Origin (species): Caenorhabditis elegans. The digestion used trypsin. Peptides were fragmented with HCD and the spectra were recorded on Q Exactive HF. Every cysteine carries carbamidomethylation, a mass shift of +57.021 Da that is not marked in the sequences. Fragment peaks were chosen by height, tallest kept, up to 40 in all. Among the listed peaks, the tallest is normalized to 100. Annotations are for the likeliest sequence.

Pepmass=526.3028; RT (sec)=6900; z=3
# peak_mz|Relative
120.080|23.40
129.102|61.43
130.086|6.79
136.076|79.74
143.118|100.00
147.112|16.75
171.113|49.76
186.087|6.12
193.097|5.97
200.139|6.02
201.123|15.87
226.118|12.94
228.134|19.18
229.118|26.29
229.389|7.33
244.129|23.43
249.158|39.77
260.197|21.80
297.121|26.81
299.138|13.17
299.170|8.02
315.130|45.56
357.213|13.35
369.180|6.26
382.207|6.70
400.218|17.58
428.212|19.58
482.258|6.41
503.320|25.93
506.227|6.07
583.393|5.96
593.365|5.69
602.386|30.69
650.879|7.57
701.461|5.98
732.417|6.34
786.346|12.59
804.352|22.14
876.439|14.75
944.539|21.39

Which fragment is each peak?
y1 +K (147.11); y2 +L (260.20); y5 +SGV (503.32); y6 +V (602.39); y7 +V (701.46); y9 +NE (944.54); y11²⁺ +KI (593.37); y12²⁺ +D (650.88); y13²⁺ +Y (732.42); b7 (876.44); y1-H2O (129.10); y1-NH3 (130.09); a2 (249.16); internal VSG-H2O (226.12); internal VSG (244.13); internal DKI (357.21); Y immonium (136.08)

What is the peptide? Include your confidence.
LYDKINEVVSGVLK [confident, 99%]

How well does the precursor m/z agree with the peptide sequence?
Taking 526.3030 as the calculated m/z, the error equals -0.4 ppm.

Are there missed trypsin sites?
Yes; the enzyme missed 1, after K4.

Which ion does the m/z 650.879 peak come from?
The ion y12²⁺ accounts for m/z 650.879: the last 12 residues (DKINEVVSGVLK), charge 2+.

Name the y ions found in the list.
y1, y2, y5, y6, y7, y9, y11, y12 and y13.